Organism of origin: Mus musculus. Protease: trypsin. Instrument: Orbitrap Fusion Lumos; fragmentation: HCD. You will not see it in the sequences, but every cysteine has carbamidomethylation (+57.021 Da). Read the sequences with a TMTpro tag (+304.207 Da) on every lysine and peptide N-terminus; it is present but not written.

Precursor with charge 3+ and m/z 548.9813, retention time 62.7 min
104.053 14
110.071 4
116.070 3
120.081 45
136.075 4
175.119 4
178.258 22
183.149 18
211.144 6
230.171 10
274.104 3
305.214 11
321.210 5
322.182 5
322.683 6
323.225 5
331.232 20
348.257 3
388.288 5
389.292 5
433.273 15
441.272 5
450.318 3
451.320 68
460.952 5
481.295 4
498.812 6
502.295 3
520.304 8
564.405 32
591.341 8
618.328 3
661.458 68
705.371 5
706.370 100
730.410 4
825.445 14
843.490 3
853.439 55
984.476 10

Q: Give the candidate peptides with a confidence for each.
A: QSADFMPLK
Confidence: very strong, 99%

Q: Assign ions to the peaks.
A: 104.053 immonium M; 120.081 immonium F; 183.149 int(PL-28); 211.144 int(PL); 274.104 int(SAD); 305.214 cleaved tag; 331.232 y3^2; 433.273 b1; 451.320 y1; 502.295 b2-18; 520.304 b2; 564.405 y2; 591.341 b3; 661.458 y3; 706.370 b4; 825.445 a5; 853.439 b5; 984.476 b6

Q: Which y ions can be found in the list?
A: y1, y2 and y3.

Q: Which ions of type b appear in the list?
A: b1, b2, b3, b4, b5 and b6.

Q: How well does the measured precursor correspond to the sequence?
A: That is an error of +1.1 ppm, since the calculated m/z is 548.9807.